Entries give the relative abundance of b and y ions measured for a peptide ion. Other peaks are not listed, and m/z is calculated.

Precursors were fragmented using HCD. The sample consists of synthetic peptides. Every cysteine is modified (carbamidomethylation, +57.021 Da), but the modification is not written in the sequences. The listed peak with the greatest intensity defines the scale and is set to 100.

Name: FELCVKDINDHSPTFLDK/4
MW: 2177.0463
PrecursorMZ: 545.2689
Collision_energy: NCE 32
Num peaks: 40
147.113 44 y1
262.140 51 y2
277.118 77 b2
360.700 17 y6++
375.224 20 y3
390.202 7 b3
404.216 6 y7++
446.715 1 b7++
457.884 6 b11+++
472.745 16 y8++
486.894 5 b12+++
510.591 1 y13+++
522.292 18 y4
530.259 5 y9++
543.614 3 y14+++
550.233 6 b4
552.928 1 b14+++
587.280 10 y10++
596.958 44 y15+++
617.792 5 b10++
623.340 16 y5
634.652 99 y16+++
643.822 17 y11++
677.667 50 y17+++
701.336 23 y12++
720.393 100 y6
729.838 6 b12++
765.383 34 y13++
807.425 58 y7
814.918 32 y14++
828.888 8 b14++
892.423 3 b7
894.933 19 y15++
902.422 3 b15++
944.484 8 y8
951.475 1 y16++
1059.510 4 y9
1173.553 3 y10
1234.577 3 b10
1401.664 1 y12

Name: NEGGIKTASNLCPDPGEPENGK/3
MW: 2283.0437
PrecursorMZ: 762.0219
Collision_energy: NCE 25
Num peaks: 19
244.093 15 b2
318.177 5 y3
358.136 6 b4
414.198 33 y8++
471.220 7 b5
486.741 14 b10++
520.238 56 y10++
543.283 23 b11++
544.273 45 y5
600.253 15 y11++
700.362 6 b7
730.337 32 y7
757.333 16 y14++
827.389 92 y8
942.416 9 y9
972.474 23 b10
1039.469 100 y10
1085.559 31 b11
1245.589 15 b12

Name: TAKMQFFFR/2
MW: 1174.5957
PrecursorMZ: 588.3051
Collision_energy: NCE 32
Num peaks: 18
173.092 10 b2
175.119 17 y1
301.187 7 b3
322.187 5 y2
432.228 14 b4
438.215 1 y6++
469.256 10 y3
502.263 56 y7++
537.781 14 y8++
560.286 6 b5
616.324 26 y4
707.354 2 b6
744.383 54 y5
854.423 1 b7
875.423 100 y6
1001.491 1 b8
1003.518 26 y7
1074.555 2 y8

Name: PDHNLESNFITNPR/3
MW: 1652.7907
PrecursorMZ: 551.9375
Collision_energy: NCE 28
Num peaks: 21
175.119 4 y1
244.135 2 y4++
272.172 9 y2
300.677 4 y5++
353.661 10 b6++
386.215 9 y3
397.177 4 b7++
454.199 22 b8++
464.189 3 b4
487.262 100 y4
527.733 19 b9++
577.273 5 b5
595.812 3 y10++
600.346 48 y5
706.315 9 b6
747.415 20 y6
793.348 6 b7
861.458 3 y7
907.390 21 b8
948.490 6 y8
1054.459 12 b9

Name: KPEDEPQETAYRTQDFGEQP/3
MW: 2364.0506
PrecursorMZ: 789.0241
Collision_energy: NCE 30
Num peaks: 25
116.071 100 y1
226.155 16 b2
244.129 9 y2
355.198 5 b3
412.693 2 b7++
470.225 15 b4
477.214 2 b8++
527.738 3 b9++
599.267 29 b5
692.289 2 y6
722.839 11 b12++
771.347 4 y13++
773.363 3 b13++
824.378 6 b7
837.392 12 b14++
894.905 55 b15++
953.421 10 b8
968.440 24 b16++
996.950 42 b17++
1061.472 54 b18++
1077.496 4 y9
1125.501 41 b19++
1125.506 41 b10
1240.559 2 y10
1545.718 3 b13

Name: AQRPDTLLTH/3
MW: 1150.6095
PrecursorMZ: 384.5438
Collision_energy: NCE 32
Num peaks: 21
156.077 100 y1
178.606 2 b3++
185.608 1 y3++
200.103 4 b2
242.150 1 y4++
257.124 40 y2
284.646 2 b5++
335.169 2 b6++
356.204 8 b3
370.208 21 y3
398.714 1 y7++
453.257 1 b4
476.764 8 y8++
483.293 5 y4
540.793 7 y9++
568.284 26 b5
584.340 4 y5
669.331 14 b6
699.367 1 y6
782.416 2 b7
895.500 1 b8

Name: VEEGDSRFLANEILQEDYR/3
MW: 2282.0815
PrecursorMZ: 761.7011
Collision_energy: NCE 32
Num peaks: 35
175.119 11 y1
229.118 46 b2
338.182 100 y2
358.161 4 b3
412.201 1 y6++
453.209 13 y3
460.709 1 b8++
517.251 1 b9++
530.209 1 b5
552.770 1 b10++
582.252 17 y4
609.791 3 b11++
674.312 10 b12++
710.310 42 y5
773.342 5 b7
823.394 72 y6
877.447 41 y14++
920.411 4 b8
934.961 3 y15++
936.479 25 y7
963.471 19 y16++
973.461 1 b17++
1027.993 54 y17++
1033.495 9 b9
1065.521 7 y8
1092.514 19 y18++
1104.532 12 b10
1179.564 6 y9
1218.575 6 b11
1250.601 6 y10
1347.618 21 b12
1363.685 2 y11
1460.702 4 b13
1510.754 2 y12
1573.786 1 b14

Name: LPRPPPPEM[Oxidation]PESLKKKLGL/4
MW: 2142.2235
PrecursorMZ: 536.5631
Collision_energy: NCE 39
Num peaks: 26
132.102 14 y1
184.126 11 b3++
189.123 8 y2
211.144 18 b2
232.653 100 b4++
281.179 24 b5++
302.207 3 y3
329.705 6 b6++
367.245 30 b3
430.302 16 y4
442.753 1 b8++
443.808 5 y8++
464.298 45 b4
556.856 23 y10++
558.397 13 y5
561.351 3 b5
630.373 6 y11++
658.404 2 b6
686.492 9 y6
743.421 12 y13++
791.947 3 y14++
799.576 3 y7
884.499 4 b8
886.608 6 y8
1015.651 2 y9
1112.704 11 y10

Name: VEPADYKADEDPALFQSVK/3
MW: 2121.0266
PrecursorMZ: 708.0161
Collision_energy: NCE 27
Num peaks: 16
147.113 9 y1
229.118 37 b2
445.261 28 y8++
461.272 3 y4
608.340 18 y5
721.424 14 y6
724.375 4 y13++
792.461 7 y7
805.907 9 y14++
863.420 11 y15++
889.514 25 y8
898.939 11 y16++
938.934 5 b17++
947.465 100 y17++
1004.541 7 y9
1319.648 6 y12

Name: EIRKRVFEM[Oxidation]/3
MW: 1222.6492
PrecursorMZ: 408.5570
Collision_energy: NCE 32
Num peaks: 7
166.053 42 y1
243.134 2 b2
342.219 36 b5++
391.753 17 b6++
399.235 4 b3
465.288 65 b7++
529.809 100 b8++

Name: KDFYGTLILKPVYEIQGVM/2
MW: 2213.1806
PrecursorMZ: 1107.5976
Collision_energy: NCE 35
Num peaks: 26
150.058 57 y1
244.129 69 b2
249.127 23 y2
306.148 4 y3
391.198 53 b3
434.207 43 y4
547.291 12 y5
554.261 39 b4
611.282 20 b5
638.869 4 b11++
688.403 6 b12++
712.330 38 b6
769.935 4 b13++
825.414 87 b7
834.456 26 b14++
890.998 15 b15++
938.498 100 b8
955.027 9 b16++
983.538 15 b17++
1033.072 4 b18++
1035.518 12 y9
1051.582 83 b9
1163.613 14 y10
1179.677 36 b10
1276.697 10 y11
1375.798 4 b12

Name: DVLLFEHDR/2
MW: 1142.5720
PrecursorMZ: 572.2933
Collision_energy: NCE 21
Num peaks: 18
175.119 12 y1
215.103 46 b2
290.146 8 y2
328.187 72 b3
352.162 3 y5++
408.704 24 y6++
427.205 12 y3
441.271 28 b4
465.246 100 y7++
514.780 16 y8++
556.247 32 y4
588.339 8 b5
703.316 98 y5
717.382 4 b6
816.400 54 y6
854.441 5 b7
929.484 27 y7
969.468 9 b8

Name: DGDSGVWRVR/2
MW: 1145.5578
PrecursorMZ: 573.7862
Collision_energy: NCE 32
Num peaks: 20
173.056 4 b2
175.119 14 y1
274.187 3 y2
288.083 6 b3
358.222 1 y5++
375.115 1 b4
386.732 3 y6++
430.248 100 y7++
432.136 4 b5
437.196 1 b8++
487.762 3 y8++
516.273 90 y9++
531.205 2 b6
616.368 3 y4
715.436 1 y5
717.284 1 b7
772.458 1 y6
859.490 1 y7
873.385 4 b8
972.453 3 b9